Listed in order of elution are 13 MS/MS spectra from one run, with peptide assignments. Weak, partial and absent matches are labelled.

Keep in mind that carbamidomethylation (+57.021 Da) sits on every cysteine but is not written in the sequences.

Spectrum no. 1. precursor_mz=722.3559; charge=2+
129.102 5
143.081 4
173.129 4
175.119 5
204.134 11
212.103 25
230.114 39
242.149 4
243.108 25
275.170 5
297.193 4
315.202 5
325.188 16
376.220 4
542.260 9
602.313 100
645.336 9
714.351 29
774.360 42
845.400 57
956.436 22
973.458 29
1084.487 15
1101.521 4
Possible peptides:
  AASLQQAGDPETAGK (prob. 0.99)
Peak identities:
| m/z | ion |
|---|---|
| 129.102 | y1-18 |
| 143.081 | b2 |
| 204.134 | y2 |
| 212.103 | b3-18 |
| 230.114 | b3 |
| 242.149 | internal LQ |
| 275.170 | y3 |
| 325.188 | b4-18 |
| 376.220 | y4 |
| 542.260 | y11-18^2 |
| 602.313 | y6 |
| 774.360 | y8 |
| 845.400 | y9 |
| 956.436 | y10-17 |
| 973.458 | y10 |
| 1084.487 | y11-17 |
| 1101.521 | y11 |

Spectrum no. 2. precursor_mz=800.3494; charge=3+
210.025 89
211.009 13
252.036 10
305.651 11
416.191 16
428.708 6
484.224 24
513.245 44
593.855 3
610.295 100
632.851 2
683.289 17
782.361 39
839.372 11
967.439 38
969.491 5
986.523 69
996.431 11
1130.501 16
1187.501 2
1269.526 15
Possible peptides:
  RHEEMVGQYGSEGEEAPPPHY (prob. 0.90)
Peak identities:
| m/z | ion |
|---|---|
| 305.651 | y5^2 |
| 416.191 | y3 |
| 484.224 | b8^2 |
| 513.245 | y4 |
| 610.295 | y5 |
| 683.289 | b5 |
| 782.361 | b6 |
| 839.372 | b7 |
| 967.439 | b8 |
| 996.431 | y9 |
| 1130.501 | b9 |
| 1187.501 | b10 |
| 1269.526 | y12 |

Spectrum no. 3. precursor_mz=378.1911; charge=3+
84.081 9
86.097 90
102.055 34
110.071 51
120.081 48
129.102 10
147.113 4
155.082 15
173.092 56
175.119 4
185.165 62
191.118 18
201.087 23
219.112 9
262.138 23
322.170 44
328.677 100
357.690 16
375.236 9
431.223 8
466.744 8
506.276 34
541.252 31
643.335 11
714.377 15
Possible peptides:
  AEAFAHMISR (prob. 0.99)
Peak identities:
| m/z | ion |
|---|---|
| 86.097 | immonium L/I |
| 102.055 | immonium E |
| 110.071 | immonium H |
| 120.081 | immonium F |
| 173.092 | a2 |
| 175.119 | y1 |
| 191.118 | internal AF-28 |
| 201.087 | b2 |
| 219.112 | internal AF |
| 322.170 | y5^2 |
| 357.690 | y6^2 |
| 375.236 | y3 |
| 431.223 | y7^2 |
| 466.744 | y8^2 |
| 506.276 | y4 |
| 643.335 | y5 |
| 714.377 | y6 |

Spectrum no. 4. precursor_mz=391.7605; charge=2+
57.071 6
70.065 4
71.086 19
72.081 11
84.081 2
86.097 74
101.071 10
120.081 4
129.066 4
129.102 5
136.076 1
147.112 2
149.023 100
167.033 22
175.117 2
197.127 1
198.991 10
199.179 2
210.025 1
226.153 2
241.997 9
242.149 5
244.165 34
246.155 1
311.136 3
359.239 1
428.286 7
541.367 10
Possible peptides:
  GAILAIPK (prob. 0.50)
  GALLAIPK (prob. 0.50)
Peak identities, assuming the first:
| m/z | ion |
|---|---|
| 70.065 | immonium P |
| 84.081 | immonium K-17 |
| 86.097 | immonium L/I |
| 101.071 | a2 |
| 129.066 | b2 |
| 129.102 | y1-18 |
| 147.112 | y1 |
| 226.153 | y2-18 |
| 242.149 | b3 |
| 244.165 | y2 |
| 428.286 | y4 |
| 541.367 | y5 |

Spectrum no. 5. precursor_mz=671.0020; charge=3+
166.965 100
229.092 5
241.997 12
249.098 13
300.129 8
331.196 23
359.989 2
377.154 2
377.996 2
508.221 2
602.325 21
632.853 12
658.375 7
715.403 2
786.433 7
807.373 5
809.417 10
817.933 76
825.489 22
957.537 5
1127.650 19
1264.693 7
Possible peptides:
  (pyro)-QHQFDKVEMVQVVEPSK (prob. 0.90)
Peak identities:
| m/z | ion |
|---|---|
| 249.098 | b2 |
| 331.196 | y3 |
| 377.154 | b3 |
| 658.375 | y6 |
| 786.433 | y7 |
| 809.417 | y14-17^2 |
| 817.933 | y14^2 |

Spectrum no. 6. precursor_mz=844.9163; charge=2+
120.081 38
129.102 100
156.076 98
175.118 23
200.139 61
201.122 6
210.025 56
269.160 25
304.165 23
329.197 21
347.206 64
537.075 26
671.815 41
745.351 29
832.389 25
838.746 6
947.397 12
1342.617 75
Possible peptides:
  AKFPANLDADTFELH (prob. 0.90)
Peak identities:
| m/z | ion |
|---|---|
| 120.081 | immonium F |
| 156.076 | y1 |
| 200.139 | b2 |
| 269.160 | y2 |
| 329.197 | b3-18 |
| 347.206 | b3 |
| 671.815 | y12^2 |
| 745.351 | y13^2 |
| 832.389 | y7 |
| 947.397 | y8 |
| 1342.617 | y12 |

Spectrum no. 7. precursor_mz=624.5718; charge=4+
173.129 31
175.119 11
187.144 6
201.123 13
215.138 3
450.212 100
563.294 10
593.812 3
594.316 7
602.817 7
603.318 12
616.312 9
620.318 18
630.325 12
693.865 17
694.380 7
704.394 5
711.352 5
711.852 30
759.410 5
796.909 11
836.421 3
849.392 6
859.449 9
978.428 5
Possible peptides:
  IRLSFDKDAGTVTLEDNGIGMSR (prob. 0.90)
Peak identities:
| m/z | ion |
|---|---|
| 173.129 | internal LS-28 |
| 175.119 | y1 |
| 187.144 | internal TL-28 |
| 201.123 | internal LS |
| 215.138 | internal TL |
| 450.212 | y4 |
| 563.294 | y5 |
| 593.812 | b11-18^2 |
| 602.817 | b11^2 |
| 620.318 | y6 |
| 693.865 | b13-18^2 |
| 759.410 | b14^2 |
| 849.392 | y8 |
| 978.428 | y9 |

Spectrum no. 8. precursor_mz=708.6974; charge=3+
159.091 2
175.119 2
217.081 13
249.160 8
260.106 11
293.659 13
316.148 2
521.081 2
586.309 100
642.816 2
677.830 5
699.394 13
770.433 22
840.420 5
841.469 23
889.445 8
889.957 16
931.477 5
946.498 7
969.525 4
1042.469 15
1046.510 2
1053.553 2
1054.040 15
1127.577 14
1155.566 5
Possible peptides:
  YLGWHQAGELQAAIPAWGR (prob. 0.90)
Peak identities:
| m/z | ion |
|---|---|
| 159.091 | immonium W |
| 175.119 | y1 |
| 249.160 | a2 |
| 293.659 | y5^2 |
| 586.309 | y5 |
| 677.830 | b12^2 |
| 699.394 | y6 |
| 770.433 | y7 |
| 841.469 | y8 |
| 969.525 | y9 |
| 1042.469 | b9 |
| 1155.566 | b10 |

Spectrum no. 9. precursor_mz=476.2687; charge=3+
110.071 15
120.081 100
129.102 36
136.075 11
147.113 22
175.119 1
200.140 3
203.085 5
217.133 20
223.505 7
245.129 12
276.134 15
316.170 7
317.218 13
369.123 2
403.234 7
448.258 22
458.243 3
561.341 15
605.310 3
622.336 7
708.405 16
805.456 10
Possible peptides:
  AKFQFPFIMAVK (prob. 0.99)
Peak identities:
| m/z | ion |
|---|---|
| 120.081 | immonium F |
| 129.102 | y1-18 |
| 147.113 | y1 |
| 200.140 | b2 |
| 203.085 | internal MA |
| 217.133 | internal FP-28 |
| 245.129 | internal FP |
| 276.134 | internal FQ |
| 316.170 | internal IMA |
| 317.218 | y3 |
| 403.234 | y7^2 |
| 448.258 | y4 |
| 458.243 | b4-17 |
| 561.341 | y5 |
| 605.310 | b5-17 |
| 622.336 | b5 |
| 708.405 | y6 |
| 805.456 | y7 |

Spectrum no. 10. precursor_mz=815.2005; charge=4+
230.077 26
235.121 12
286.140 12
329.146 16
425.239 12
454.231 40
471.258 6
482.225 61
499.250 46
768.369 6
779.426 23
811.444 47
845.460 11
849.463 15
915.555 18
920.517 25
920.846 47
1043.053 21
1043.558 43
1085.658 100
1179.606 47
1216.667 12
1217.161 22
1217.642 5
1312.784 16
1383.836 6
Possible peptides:
  GLDNVILTPHIGGSTAEAQANIGLEVAEKLVK (prob. 0.90)
Peak identities:
| m/z | ion |
|---|---|
| 230.077 | internal DN |
| 235.121 | internal PH |
| 286.140 | b3 |
| 329.146 | internal DNV |
| 471.258 | a5 |
| 482.225 | b5-17 |
| 499.250 | b5 |
| 811.444 | y24^3 |
| 915.555 | y8 |
| 920.517 | y27^3 |
| 920.846 | y27^3 isotope |
| 1043.053 | y21^2 |
| 1043.558 | b10-17 |
| 1085.658 | y10 |
| 1216.667 | y24^2 |
| 1217.161 | y24^2 isotope |
| 1312.784 | y12 |
| 1383.836 | y13 |

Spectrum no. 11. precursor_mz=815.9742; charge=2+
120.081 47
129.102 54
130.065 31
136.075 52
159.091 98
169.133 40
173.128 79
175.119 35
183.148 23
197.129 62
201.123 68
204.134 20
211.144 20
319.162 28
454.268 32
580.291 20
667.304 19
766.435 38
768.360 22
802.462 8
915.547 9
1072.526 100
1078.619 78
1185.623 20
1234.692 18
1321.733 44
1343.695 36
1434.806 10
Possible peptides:
  VPLSGVYLASIVIDGK (prob. 0.99)
Peak identities:
| m/z | ion |
|---|---|
| 129.102 | y1-18 |
| 136.075 | immonium Y |
| 169.133 | a2 |
| 197.129 | b2 |
| 204.134 | y2 |
| 319.162 | y3 |
| 454.268 | b5 |
| 766.435 | y15^2 |
| 802.462 | y8 |
| 915.547 | y9 |
| 1078.619 | y10 |
| 1234.692 | y12 |
| 1321.733 | y13 |
| 1434.806 | y14 |

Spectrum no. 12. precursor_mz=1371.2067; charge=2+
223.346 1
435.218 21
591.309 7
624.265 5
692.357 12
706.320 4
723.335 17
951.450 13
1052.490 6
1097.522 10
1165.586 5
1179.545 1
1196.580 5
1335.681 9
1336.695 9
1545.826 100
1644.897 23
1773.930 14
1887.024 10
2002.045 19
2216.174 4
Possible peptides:
  GNNLQNVDLEVPIGLLTCVTGVSGSGK (prob. 0.90)
Peak identities:
| m/z | ion |
|---|---|
| 435.218 | y5 |
| 591.309 | y7 |
| 624.265 | b6-17 |
| 692.357 | y8 |
| 723.335 | b7-17 |
| 951.450 | y10 |
| 1052.490 | y11 |
| 1097.522 | b10 |
| 1165.586 | y12 |
| 1179.545 | b11-17 |
| 1196.580 | b11 |
| 1335.681 | y14 |
| 1336.695 | y14 isotope |
| 1545.826 | y16 |
| 1644.897 | y17 |
| 1773.930 | y18 |
| 1887.024 | y19 |
| 2002.045 | y20 |

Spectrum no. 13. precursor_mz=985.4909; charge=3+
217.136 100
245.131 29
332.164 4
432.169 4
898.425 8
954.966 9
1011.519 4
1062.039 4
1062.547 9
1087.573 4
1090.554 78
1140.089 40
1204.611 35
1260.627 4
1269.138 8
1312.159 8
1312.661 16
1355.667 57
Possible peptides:
  MISSQEVGTLITALGCGIGREEYNIDK (prob. 0.90)
Peak identities:
| m/z | ion |
|---|---|
| 217.136 | a2 |
| 245.131 | b2 |
| 332.164 | b3 |
| 432.169 | internal SSQE |
| 898.425 | y16^2 |
| 954.966 | y17^2 |
| 1011.519 | y18^2 |
| 1062.039 | y19^2 |
| 1062.547 | y19^2 isotope |
| 1090.554 | y20^2 |
| 1140.089 | y21^2 |
| 1204.611 | y22^2 |
| 1260.627 | b12 |
| 1312.159 | y24^2 |
| 1312.661 | y24^2 isotope |
| 1355.667 | y25^2 |

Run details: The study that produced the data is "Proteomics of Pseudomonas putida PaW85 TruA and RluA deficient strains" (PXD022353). Source species: Pseudomonas putida KT2440. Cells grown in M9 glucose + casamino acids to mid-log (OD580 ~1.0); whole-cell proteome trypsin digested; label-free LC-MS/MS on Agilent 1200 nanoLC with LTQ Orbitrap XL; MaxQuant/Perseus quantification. Experimental condition: strain: PaW85 (KT2440 isogenic); material: whole cells; genotype: rluA deletion; medium: M9 glucose + casamino acids; time: mid-log phase. The protease used was trypsin. Recorded on LTQ Orbitrap XL.